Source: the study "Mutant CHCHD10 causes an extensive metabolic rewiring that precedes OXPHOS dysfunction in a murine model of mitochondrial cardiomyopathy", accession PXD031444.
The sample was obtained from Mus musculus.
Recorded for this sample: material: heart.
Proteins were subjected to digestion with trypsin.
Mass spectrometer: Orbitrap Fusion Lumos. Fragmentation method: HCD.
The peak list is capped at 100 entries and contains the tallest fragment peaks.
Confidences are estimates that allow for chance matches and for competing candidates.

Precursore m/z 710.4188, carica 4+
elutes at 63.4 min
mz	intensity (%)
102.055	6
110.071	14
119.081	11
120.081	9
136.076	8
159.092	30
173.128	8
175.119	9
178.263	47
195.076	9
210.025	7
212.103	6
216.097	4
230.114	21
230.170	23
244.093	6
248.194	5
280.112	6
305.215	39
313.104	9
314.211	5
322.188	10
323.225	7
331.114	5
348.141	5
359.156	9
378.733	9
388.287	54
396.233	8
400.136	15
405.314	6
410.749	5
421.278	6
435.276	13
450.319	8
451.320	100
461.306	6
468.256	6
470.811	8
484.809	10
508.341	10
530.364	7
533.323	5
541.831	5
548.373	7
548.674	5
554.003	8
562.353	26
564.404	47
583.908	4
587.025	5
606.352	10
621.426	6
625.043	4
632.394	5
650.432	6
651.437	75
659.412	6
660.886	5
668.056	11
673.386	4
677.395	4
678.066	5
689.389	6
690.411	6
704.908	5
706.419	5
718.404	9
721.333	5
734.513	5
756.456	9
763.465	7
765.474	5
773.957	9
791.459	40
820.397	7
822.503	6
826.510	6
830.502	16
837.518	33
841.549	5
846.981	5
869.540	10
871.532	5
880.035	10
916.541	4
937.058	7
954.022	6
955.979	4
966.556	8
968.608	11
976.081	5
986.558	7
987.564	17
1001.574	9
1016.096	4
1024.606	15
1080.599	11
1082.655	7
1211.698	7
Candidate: TQEK[TMTpro]PPK[TMTpro]ELVNEWSLK[TMTpro]
Estimated probability: 99%
Elemental formula: C111[13C]21H215N25[15N]6O36
Precursor mass error: -0.4 ppm
Share of listed intensity explained: 53%
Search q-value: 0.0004
Protein's organism: Mus musculus
Neutral mass: 2837.646 Da
Order not fixed by the main ion series: T1-Q2, P6-E8
Peak labels: E immonium 102.055, W immonium 159.092, b2-H2O+ 212.103, int. NE-CO 216.097, b2+ 230.114, int. NE 244.093, cleaved tag 305.215, b3+ 359.156, b4++ 396.233, y4-NH3++ 410.749, y1+ 451.320, int. K[TMTpro]P 530.364, b9+++ 554.003, int. EK[TMTpro] 562.353, y2+ 564.404, b10+++ 587.025, b11+++ 625.043, y3+ 651.437, b12+++ 668.056, int. QEK[TMTpro] 690.411, int. EK[TMTpro]PP 756.456, a4+ 763.465, b8++ 773.957, b4+ 791.459, b9++ 830.502, y4+ 837.518, int. PPK[TMTpro]EL 869.540, b10++ 880.035, b11++ 937.058, y5+ 966.556, int. PPK[TMTpro]ELV 968.608, y11++ 976.081, b12++ 1001.574, y12-NH3++ 1016.096, y12++ 1024.606, y6+ 1080.599